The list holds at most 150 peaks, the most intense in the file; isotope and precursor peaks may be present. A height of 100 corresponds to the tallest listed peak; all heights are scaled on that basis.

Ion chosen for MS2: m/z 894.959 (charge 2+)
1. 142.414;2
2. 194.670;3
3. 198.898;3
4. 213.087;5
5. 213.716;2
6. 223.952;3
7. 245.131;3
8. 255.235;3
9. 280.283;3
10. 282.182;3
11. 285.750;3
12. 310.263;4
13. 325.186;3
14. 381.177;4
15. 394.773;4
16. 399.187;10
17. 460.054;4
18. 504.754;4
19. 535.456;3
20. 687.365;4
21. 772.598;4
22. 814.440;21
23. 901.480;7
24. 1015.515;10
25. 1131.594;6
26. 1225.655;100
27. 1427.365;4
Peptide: ETVSFPLNSPGQQSGLK
ID confidence: 90%
Modifications: none
Elemental formula: C78H125N21O27
Explained intensity: 71%
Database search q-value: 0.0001
From protein: G protein-coupled receptor associated sorting protein 3 (Gprasp3, Q6PB60)
Protein's organism: Mus musculus
Observed mass: 1787.903 Da
Order taken from the database: E1-F5, P6-L7, P10-K17
Fragment annotation:
b2-H2O: 213.09
int(FP): 245.13
int(PLN): 325.19
b4-H2O: 399.19
y8: 814.44
y9: 901.48
y10: 1015.52
y12: 1225.66

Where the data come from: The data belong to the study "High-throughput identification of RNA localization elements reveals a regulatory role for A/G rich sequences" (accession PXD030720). Derived from Mus musculus. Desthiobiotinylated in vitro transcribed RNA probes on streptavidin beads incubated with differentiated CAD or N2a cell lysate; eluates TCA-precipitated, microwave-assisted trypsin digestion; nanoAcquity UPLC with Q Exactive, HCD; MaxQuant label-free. Conditions of this sample: material: RNA pull-down eluate from differentiated neuronal cell lysate; extract: desthiobiotinylated RNA affinity purification. Proteolysis was carried out with trypsin. The instrument in this experiment was Q Exactive HF. Fragment peaks have been charge-reduced to 1+ wherever their charge could be determined.